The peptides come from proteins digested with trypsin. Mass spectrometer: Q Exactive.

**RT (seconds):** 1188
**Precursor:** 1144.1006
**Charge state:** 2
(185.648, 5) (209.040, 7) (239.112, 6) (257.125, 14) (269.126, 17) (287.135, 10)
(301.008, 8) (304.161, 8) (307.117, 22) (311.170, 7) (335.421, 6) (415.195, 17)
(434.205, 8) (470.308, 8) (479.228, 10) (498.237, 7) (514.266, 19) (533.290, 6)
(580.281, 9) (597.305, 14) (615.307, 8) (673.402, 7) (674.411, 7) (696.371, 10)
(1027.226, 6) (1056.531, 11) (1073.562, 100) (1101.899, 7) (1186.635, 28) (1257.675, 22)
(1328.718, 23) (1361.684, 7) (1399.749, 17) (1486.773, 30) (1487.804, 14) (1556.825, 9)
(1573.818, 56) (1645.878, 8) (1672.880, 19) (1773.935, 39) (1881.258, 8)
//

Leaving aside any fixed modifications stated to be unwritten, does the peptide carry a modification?
No modification to report.

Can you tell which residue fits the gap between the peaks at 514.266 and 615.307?
Gap 101.041: threonine (T), residue mass 101.048.

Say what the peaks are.
y5+ at 673.402 | y9+ at 1073.562 | y10+ +L at 1186.635 | y11+ +A at 1257.675 | y12+ +A at 1328.718 | y13+ +A at 1399.749 | y14+ +S at 1486.773 | y15+ +S at 1573.818 | y16+ +V at 1672.880 | y17+ +T at 1773.935 | b3+ +GTQ at 287.135 | b4+ +Q at 415.195 | b5+ +V at 514.266 | b6+ +T at 615.307 | y9-NH3+ at 1056.531 | b3-H2O+ at 269.126 | b6-H2O+ at 597.305 | b7-H2O+ at 696.371 | int QQ at 257.125

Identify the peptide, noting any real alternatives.
GTQQVTVSSAAALPSSEQERIK
Probability correct: 99%

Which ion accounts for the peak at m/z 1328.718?
The ion y12+ accounts for m/z 1328.718: the last 12 residues (AALPSSEQERIK), charge 1+.

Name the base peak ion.
The signal at m/z 1073.562 corresponds to y9+, namely the last 9 residues (PSSEQERIK), charge 1+.

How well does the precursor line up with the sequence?
The error is +2.2 ppm relative to the theoretical m/z of 1144.0981.

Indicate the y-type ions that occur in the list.
y5, y9, y10, y11, y12, y13, y14, y15, y16 and y17.